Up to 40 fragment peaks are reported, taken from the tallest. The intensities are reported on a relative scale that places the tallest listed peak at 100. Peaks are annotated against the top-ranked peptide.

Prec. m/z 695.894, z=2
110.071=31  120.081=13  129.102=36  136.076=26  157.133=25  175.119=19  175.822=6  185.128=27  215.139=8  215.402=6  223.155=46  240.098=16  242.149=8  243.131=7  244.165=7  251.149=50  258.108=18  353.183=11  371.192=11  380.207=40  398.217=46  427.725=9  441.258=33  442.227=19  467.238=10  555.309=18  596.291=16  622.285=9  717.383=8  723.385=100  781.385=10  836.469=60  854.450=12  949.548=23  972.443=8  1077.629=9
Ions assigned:
110.071 → imm(H)
157.133 → a2
175.119 → y1
185.128 → b2
215.139 → int. IE-CO
223.155 → int. HI-CO
240.098 → int. EQ-H2O
242.149 → int. QI
243.131 → int. IE
251.149 → int. HI
258.108 → int. EQ
371.192 → int. IEQ
442.227 → b4
555.309 → b5
723.385 → y6
836.469 → y7
949.548 → y8
1077.629 → y9
Candidate sequences: {"AIEQILPSNHIR": "99%"}
Formula: C61H103N19O18; Calculated mass: 1389.7728 Da; Matched intensity: 62%; Bonds covered: 6 of 11; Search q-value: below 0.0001; Species: Bacillus atrophaeus; Observed mass: 1389.773 Da; Residues whose order the peaks leave open: A1-I2, P7-I11

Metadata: The origin of the sample is Bacillus atrophaeus ATCC 9372. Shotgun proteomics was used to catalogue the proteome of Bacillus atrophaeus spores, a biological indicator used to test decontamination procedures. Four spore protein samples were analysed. Recorded for this sample: strain: ATCC 9372; material: spores; extract: SDS-PAGE single band, trypsin digest. Cleavage enzyme: trypsin. Analysis was carried out on Q Exactive HF.